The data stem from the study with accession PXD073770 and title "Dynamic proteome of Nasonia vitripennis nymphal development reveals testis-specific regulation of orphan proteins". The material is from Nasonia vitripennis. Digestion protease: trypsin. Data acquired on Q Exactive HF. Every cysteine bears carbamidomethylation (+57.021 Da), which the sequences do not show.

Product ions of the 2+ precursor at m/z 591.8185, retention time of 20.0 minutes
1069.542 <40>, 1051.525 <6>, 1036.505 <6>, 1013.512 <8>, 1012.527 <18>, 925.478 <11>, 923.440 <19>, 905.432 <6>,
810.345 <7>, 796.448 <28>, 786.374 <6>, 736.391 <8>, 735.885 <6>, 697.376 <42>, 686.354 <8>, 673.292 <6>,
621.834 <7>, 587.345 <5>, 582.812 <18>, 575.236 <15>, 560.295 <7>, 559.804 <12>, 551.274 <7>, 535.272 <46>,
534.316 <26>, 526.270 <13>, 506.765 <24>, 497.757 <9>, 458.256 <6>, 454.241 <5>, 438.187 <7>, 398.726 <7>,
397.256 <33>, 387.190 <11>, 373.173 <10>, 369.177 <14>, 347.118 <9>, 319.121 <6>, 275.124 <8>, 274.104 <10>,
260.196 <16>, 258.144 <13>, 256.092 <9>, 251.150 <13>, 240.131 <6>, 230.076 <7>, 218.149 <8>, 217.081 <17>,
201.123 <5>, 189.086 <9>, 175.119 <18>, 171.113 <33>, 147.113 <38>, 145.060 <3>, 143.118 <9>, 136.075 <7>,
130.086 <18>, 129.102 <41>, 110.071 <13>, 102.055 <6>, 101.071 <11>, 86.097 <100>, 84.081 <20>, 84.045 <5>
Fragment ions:
Imm-L/I	86.097
y9²⁺	535.272
y5	697.376
y1-H2O	129.102
y9	1069.542
y1	147.113
y3	397.256
b2	171.113
y6	796.448
y4	534.316
y8²⁺	506.765
Imm-K-NH3	84.081
b8	923.440
precursor-H2O²⁺	582.812
y8	1012.527
y1-NH3	130.086
int SE	217.081
y2	260.196
b4-H2O	369.177
int HL	251.150
y9-H2O²⁺	526.270
Imm-H	110.071
b3	258.144
y7	925.478
b4	387.190
int GSEV	373.173
int GSE	274.104
a2	143.118
int GSE-H2O	256.092
int SE-CO	189.086
y8-H2O²⁺	497.757
int HH	275.124
Imm-Y	136.075
int YHH	438.187
y6²⁺	398.726
int YHHL	551.274
b7	786.374
y9-H2O	1051.525
b9	1036.505
b8-H2O	905.432
b3-H2O	240.131
Imm-E	102.055
Imm-E-H2O	84.045
y7-H2O²⁺	454.241
int GS	145.060
Call: IGSEVYHHLK
Confidence: 99%
Other contenders: none
Formula: C54H83N15O15; Monoisotopic mass: 1181.6193 Da; Matched intensity: 84%; Stretches of unproven order: none